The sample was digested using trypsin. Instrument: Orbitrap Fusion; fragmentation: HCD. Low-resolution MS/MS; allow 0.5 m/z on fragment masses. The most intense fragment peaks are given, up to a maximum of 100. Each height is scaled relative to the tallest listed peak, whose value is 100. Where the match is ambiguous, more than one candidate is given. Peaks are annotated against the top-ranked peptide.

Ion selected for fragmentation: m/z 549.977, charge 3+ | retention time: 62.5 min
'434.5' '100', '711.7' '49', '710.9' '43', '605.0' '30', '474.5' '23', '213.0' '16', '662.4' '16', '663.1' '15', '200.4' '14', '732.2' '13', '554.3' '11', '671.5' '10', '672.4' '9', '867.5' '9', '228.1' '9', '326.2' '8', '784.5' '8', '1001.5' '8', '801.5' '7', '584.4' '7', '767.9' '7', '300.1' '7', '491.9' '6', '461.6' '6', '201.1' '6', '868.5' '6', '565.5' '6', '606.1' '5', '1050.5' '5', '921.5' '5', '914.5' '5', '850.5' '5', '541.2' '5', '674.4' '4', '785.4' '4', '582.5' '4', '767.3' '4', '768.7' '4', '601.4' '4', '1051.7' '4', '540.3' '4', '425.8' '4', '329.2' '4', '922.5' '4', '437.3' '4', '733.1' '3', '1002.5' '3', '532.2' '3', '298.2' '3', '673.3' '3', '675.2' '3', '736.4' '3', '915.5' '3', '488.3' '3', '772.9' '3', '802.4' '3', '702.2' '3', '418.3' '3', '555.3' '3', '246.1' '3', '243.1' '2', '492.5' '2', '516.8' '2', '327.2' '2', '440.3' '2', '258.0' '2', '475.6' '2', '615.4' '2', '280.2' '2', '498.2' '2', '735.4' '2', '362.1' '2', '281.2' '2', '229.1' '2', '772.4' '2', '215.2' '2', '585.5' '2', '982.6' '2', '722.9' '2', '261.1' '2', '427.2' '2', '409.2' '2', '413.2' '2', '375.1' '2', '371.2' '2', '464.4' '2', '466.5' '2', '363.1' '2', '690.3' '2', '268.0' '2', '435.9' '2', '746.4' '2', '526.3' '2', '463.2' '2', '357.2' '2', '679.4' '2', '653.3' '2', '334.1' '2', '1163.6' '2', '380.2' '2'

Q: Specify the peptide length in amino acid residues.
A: Peptide length = 15 residues.

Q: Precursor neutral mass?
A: That works out to 1646.909 Da: (m/z − 1.00728) × 3.

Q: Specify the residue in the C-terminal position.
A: The residue is arginine (R).

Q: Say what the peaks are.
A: 329.2 y3 +PGR | 867.5 y8 | 434.5 y8^2+ | 491.9 y9^2+ +D | 605.0 y11^2+ +IL | 662.4 y12^2+ +D | 710.9 y13^2+ +P | 474.5 y13^3+ | 228.1 b2 +NL | 440.3 b4 +PD | 868.5 y8 13C

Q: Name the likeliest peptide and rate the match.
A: NLPDILDPALTRPGR [confident, 99%]

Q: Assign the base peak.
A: The peak at m/z 434.5 comes from y8^2+, that is, the last 8 residues (PALTRPGR), charge 2+.